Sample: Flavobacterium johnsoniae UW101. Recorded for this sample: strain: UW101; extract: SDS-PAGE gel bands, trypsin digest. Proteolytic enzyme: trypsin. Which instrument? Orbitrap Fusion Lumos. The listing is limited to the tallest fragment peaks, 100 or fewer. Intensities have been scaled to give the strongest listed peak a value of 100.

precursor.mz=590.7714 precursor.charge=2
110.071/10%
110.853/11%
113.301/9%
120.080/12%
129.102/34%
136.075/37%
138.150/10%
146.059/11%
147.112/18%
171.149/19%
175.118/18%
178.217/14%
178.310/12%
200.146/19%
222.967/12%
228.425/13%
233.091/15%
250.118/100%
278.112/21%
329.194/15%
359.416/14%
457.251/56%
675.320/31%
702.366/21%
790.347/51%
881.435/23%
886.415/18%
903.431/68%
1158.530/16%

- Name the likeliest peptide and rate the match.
  NYLDW(diox)GAGPR
Certainty: 0.90

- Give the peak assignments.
  y1 (175.118) | y3 (329.194) | y5 (457.251) | y6 (675.320) | y7 (790.347) | y8 (903.431) | b2 (278.112) | a2 (250.118) | imm Y (136.075)

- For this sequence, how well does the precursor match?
  The calculated m/z equals 590.7727; accordingly, the error equals -2.2 ppm.